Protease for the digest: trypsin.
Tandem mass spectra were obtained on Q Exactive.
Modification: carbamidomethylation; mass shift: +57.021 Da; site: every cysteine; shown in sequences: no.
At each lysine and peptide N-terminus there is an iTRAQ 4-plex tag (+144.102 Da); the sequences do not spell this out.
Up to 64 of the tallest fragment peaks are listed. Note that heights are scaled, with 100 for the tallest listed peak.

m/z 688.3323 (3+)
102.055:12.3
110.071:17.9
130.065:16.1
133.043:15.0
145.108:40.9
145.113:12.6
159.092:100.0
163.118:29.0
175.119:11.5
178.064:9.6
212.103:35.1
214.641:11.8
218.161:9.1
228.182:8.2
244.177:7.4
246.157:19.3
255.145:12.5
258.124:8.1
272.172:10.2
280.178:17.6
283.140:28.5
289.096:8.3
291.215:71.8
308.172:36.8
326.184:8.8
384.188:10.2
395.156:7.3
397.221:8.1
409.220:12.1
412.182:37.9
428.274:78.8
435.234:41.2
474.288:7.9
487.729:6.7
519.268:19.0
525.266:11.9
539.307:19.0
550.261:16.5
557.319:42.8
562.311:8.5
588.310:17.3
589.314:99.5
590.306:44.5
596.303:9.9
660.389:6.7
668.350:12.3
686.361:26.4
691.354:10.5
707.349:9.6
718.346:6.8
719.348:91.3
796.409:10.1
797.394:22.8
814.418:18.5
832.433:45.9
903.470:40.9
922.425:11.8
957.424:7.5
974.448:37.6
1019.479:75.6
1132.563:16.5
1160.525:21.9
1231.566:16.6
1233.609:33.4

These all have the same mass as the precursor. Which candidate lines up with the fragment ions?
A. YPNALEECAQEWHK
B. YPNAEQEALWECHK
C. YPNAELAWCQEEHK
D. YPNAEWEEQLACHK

The answer is YPNAELAWCQEEHK, option C. How many b and y ions match? 8 for A, 8 for B, 16 for C and 8 for D.

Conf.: 99%
What each peak is: 159.092 is imm(W), 719.348 is b5, 428.274 is y2, 291.215 is y1, 832.433 is b6, 590.306 is b4, 557.319 is y3, 903.470 is b7, 145.108 is tag ion, 412.182 is int PNAE, 974.448 is y6, 308.172 is b1, 212.103 is int PN, 283.140 is int PNA, 686.361 is y4, 797.394 is y5-NH3, 1160.525 is y7, 519.268 is b3, 539.307 is y3-H2O, 814.418 is y5, 110.071 is imm(H), 280.178 is a1, 1231.566 is y8, 133.043 is imm(C(cam)), 668.350 is y4-H2O, 102.055 is imm(E), 525.266 is int PNAEL, 214.641 is y2++, 691.354 is a5, 796.409 is y5-H2O, 596.303 is int PNAELA, 562.311 is a4, 289.096 is int CQ, 258.124 is int AW, 957.424 is y6-NH3, 487.729 is y6++